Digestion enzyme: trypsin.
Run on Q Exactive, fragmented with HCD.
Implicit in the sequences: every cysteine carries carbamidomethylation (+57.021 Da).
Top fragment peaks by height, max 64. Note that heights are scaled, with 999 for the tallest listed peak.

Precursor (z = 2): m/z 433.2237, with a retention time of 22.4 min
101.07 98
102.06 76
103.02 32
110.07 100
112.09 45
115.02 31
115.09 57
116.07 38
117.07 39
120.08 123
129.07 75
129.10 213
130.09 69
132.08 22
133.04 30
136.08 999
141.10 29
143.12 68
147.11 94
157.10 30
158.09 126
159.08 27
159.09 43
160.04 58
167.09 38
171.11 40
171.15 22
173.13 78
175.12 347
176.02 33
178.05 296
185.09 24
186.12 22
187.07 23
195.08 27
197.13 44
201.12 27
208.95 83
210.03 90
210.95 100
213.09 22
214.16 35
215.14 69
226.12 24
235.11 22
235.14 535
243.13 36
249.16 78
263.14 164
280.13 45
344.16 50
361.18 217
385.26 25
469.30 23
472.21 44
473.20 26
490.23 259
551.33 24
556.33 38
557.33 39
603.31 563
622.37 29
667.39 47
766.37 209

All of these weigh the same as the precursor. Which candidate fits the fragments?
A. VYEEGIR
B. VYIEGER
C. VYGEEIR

It is B, VYIEGER. Counting the matched b and y ions gives 4 for A, 6 for B and 4 for C.

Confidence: firm
Marked peaks: 102.06 (Imm-E), 112.09 (Imm-R-NH3), 136.08 (Imm-Y), 158.09 (y1-NH3), 159.08 (int. EG-CO), 175.12 (y1), 187.07 (int. EG), 215.14 (int. IE-CO), 235.14 (a2), 243.13 (int. IE), 263.14 (b2), 344.16 (y3-NH3), 361.18 (y3), 472.21 (y4-H2O), 473.20 (y4-NH3), 490.23 (y4), 603.31 (y5), 766.37 (y6)